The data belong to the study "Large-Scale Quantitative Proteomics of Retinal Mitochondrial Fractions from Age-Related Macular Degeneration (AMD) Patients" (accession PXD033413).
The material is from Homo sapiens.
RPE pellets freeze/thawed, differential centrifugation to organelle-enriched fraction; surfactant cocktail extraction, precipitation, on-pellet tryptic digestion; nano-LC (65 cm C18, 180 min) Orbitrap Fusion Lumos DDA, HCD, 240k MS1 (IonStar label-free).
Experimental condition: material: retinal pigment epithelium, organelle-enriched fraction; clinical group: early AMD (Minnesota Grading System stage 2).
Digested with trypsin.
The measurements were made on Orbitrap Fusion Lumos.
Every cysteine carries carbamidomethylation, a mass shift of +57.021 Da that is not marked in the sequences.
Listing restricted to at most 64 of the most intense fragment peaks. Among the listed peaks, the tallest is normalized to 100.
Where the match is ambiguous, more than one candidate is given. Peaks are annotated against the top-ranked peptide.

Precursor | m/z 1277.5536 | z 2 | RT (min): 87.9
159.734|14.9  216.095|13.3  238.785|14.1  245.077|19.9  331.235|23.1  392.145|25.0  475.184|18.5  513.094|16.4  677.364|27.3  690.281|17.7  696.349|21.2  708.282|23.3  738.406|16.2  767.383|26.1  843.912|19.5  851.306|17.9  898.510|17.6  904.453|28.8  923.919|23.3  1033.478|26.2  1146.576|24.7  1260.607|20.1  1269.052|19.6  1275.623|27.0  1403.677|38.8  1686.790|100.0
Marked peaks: none
Proposed peptides: no peptide assigned